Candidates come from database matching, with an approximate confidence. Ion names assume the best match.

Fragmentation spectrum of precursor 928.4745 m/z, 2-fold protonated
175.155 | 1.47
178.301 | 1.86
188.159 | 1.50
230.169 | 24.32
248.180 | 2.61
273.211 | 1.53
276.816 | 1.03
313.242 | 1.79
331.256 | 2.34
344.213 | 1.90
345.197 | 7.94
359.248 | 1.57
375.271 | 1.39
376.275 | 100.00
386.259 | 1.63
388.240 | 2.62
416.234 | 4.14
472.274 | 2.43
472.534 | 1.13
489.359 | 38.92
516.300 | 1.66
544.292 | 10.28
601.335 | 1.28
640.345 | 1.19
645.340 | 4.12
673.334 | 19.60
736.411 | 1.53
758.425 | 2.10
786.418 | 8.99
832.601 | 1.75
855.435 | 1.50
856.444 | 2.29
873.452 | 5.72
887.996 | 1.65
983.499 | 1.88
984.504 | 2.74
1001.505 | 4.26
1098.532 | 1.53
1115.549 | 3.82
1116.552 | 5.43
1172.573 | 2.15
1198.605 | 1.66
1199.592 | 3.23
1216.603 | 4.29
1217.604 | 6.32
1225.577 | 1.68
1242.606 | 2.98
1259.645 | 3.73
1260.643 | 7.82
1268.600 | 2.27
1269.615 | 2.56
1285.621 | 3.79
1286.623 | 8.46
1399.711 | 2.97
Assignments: {"376.275": "y1 +K[TMT6plex]", "489.359": "y2 +I", "640.345": "y3 +C[Trioxidation]", "855.435": "y5 +NT", "983.499": "y6 +Q", "345.197": "b1 +[TMT6plex]-D", "416.234": "b2 +A", "544.292": "b3 +Q", "673.334": "b4 +E", "786.418": "b5 +L", "873.452": "b6 +S", "1001.505": "b7 +Q", "1115.549": "b8 +N", "1216.603": "b9 +T", "359.248": "y1-NH3", "1098.532": "b8-NH3", "388.240": "a2", "516.300": "a3", "645.340": "a4", "758.425": "a5", "230.169": "cleaved tag", "1217.604": "b9 M+1"}
Peptide candidates:
1. [TMT6plex]-DAQELSQNTC[Trioxidation]IK[TMT6plex] - 0.90
PTMs: a TMT 6/10/11-plex tag on the N-terminus, trioxidation on C10 and a TMT 6/10/11-plex tag on K12
Formula: C70[13C]8H132N18[15N]2O29S
Calculated monoisotopic mass: 1854.9399 Da
Precursor mass error: -2.9 ppm
Intensity explained: 76%
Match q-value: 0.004

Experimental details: Species listed for the study: Homo sapiens and Mus musculus. Sample details: method: TMT isobaric labelling, high pH reversed-phase fractionation, nanoLC-MS/MS DDA; fraction: fraction 7. Digestion of the proteins employed trypsin. Fragmented using HCD.